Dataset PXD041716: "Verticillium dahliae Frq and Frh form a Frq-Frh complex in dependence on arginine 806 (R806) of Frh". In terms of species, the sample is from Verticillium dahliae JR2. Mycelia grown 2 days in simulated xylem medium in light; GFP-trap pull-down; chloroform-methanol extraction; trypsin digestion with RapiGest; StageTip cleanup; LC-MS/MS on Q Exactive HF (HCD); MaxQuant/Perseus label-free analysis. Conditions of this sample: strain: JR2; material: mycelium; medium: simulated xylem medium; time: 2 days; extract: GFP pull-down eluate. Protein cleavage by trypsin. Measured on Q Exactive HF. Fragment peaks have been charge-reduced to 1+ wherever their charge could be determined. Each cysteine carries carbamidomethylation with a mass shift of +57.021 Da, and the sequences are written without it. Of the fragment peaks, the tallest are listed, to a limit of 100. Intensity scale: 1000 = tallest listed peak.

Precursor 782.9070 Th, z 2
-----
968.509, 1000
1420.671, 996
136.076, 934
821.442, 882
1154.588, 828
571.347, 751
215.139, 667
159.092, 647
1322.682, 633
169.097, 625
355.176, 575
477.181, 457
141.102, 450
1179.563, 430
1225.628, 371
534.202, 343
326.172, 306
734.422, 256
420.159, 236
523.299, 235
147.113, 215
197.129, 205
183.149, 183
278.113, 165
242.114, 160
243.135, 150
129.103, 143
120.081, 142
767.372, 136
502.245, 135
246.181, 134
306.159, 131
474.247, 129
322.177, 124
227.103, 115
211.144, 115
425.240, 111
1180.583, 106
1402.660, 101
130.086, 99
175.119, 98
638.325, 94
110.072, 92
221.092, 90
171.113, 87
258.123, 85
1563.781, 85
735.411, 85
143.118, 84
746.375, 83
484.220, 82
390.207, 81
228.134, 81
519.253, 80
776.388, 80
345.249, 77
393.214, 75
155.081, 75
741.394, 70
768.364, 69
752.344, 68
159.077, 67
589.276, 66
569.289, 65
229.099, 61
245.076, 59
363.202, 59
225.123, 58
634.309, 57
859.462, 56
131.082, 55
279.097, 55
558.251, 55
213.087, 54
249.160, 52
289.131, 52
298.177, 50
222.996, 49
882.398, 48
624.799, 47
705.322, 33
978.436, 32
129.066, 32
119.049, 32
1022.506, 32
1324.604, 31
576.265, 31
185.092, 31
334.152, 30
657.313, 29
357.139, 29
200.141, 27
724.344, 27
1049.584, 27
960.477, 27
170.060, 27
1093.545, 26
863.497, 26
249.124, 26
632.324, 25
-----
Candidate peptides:
* EIPAWFSYPEVVK | confident, 99%
Formula: C77H109N15O20
Precursor mass error: +1.4 ppm
Intensity explained: 61%
Backbone bonds with an ion: 9 of 12
Protein: Sulfate adenylyltransferase (MET3, A0A2J8BT29)
Taxon: Verticillium dahliae
Ions assigned: y1 at 147.11, y2 at 246.18, y3 at 345.25, y5 at 571.35, y7 at 821.44, y8 at 968.51, y9 at 1154.59, y10 at 1225.63, y11 at 1322.68, b2 at 243.14, y1-18 at 129.10, y1-17 at 130.09, y9-17^2 at 569.29, b2-18 at 225.12, b3-18 at 322.18, b4-18 at 393.21, a2 at 215.14, internal PA-28 at 141.10, internal PA at 169.10, internal IP-28 at 183.15, internal IP at 211.14, internal PE at 227.10, internal AW at 258.12, internal PEV at 326.17, internal PAW at 355.18, internal PEVV at 425.24, internal PAWF at 502.25, internal PAWFS at 589.28, internal PAWFSY at 752.34, immonium F at 120.08, immonium Y at 136.08, immonium W at 159.09